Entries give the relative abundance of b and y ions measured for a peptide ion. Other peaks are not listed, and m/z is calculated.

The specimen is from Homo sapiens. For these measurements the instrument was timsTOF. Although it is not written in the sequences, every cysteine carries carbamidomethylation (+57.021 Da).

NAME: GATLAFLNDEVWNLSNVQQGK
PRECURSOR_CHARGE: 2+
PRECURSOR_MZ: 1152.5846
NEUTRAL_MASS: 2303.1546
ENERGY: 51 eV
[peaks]
332.19; 0.333 y3
343.20; 0.948 b4
414.23; 1.000 b5
460.25; 0.271 y4
559.32; 0.479 y5
561.30; 0.990 b6
673.36; 0.708 y6
674.39; 0.854 b7
760.39; 0.812 y7
788.43; 0.573 b8
873.48; 0.708 y8
903.46; 0.500 b9
987.52; 0.260 y9
1032.50; 0.417 b10
1131.57; 0.594 b11
1173.60; 0.281 y10
1272.67; 0.281 y11
//

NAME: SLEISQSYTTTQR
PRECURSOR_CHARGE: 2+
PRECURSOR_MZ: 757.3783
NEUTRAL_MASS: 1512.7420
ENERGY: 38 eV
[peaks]
330.17; 0.701 b3
443.25; 0.977 b4
606.32; 0.575 y5
745.37; 0.770 b7
769.38; 0.896 y6
856.42; 1.000 y7
984.47; 0.621 y8
1071.51; 0.414 y9
1313.63; 0.460 y11
//

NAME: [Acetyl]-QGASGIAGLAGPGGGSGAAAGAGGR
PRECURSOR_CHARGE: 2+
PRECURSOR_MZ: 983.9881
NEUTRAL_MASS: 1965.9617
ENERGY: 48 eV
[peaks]
684.33; 0.868 b8
797.42; 0.319 b9
831.41; 0.231 y11
925.47; 0.659 b11
945.45; 0.583 y13
1042.50; 0.539 y14
1170.56; 1.000 y16
1283.65; 0.802 y17
//

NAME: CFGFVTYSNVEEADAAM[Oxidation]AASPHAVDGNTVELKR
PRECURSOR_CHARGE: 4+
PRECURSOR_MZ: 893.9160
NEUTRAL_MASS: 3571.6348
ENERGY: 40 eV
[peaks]
365.13; 0.366 b3
512.20; 0.298 b4
611.26; 0.306 b5
669.86; 0.217 y12^2
712.31; 0.102 b6
718.39; 0.362 y13^2
745.46; 0.438 y6
761.90; 0.379 y14^2
797.42; 0.472 y15^2
832.94; 0.315 y16^2
875.38; 0.272 b7
906.46; 0.285 y17^2
916.52; 0.043 y8
941.98; 1.000 y18^2
962.41; 0.251 b8
977.49; 0.260 y19^2
1035.01; 0.523 y20^2
1070.53; 0.204 y21^2
1076.45; 0.268 b9
1130.62; 0.038 y10
1135.05; 0.294 y22^2
1175.52; 0.106 b10
1199.57; 0.336 y23^2
1433.60; 0.268 b12
//

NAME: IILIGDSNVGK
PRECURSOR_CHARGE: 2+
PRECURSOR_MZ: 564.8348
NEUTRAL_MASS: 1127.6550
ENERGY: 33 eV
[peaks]
227.18; 0.245 b2
340.26; 0.553 b3
417.25; 0.251 y4
504.28; 0.226 y5
619.30; 0.179 y6
676.33; 1.000 y7
712.42; 0.028 b7
789.41; 0.299 y8
902.49; 0.330 y9
1015.58; 0.066 y10
//